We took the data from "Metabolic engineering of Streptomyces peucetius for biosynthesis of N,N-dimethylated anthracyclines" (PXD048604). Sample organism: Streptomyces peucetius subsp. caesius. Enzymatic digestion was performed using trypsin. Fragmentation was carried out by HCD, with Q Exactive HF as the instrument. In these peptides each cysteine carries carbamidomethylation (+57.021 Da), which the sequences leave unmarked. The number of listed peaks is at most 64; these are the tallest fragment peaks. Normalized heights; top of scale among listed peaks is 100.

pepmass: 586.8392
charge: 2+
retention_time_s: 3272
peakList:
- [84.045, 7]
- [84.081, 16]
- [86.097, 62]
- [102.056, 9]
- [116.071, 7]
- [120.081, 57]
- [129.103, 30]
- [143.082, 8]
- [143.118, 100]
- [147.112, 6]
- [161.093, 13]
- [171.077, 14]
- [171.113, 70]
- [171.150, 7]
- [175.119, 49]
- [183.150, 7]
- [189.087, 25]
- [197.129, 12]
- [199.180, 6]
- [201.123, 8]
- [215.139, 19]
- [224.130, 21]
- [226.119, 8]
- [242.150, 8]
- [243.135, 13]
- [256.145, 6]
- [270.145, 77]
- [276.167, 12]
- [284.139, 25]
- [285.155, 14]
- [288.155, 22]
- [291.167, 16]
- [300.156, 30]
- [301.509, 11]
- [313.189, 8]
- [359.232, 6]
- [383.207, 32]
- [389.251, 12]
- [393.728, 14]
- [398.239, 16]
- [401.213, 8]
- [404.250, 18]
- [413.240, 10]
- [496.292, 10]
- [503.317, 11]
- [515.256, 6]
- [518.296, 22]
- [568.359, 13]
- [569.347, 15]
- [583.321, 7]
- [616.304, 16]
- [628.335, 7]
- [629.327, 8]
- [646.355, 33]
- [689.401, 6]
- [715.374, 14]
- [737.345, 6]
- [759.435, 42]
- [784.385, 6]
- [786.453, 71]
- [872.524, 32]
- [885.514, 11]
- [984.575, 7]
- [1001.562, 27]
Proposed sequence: TSVVPWVLSGK
Conf.: 0.99
Formula: C55H89N13O15
Mass error: +3.2 ppm
Share of listed intensity explained: 36%
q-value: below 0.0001
Observed mass: 1171.664 Da
Order taken from the database: T1-S2, S9-G10
Assigned peaks: immonium K-17 (84.081) | immonium L/I (86.097) | y1-18 (129.103) | y1 (147.112) | a2 (161.093) | b2-18 (171.077) | b2 (189.087) | b3-18 (270.145) | b3 (288.155) | y3 (291.167) | internal VPW (383.207) | y7(2+) (393.728) | y4 (404.250) | internal PWVL (496.292) | y5 (503.317) | internal PWVLS (583.321) | y6 (689.401) | y7 (786.453) | y8 (885.514) | y9 (984.575)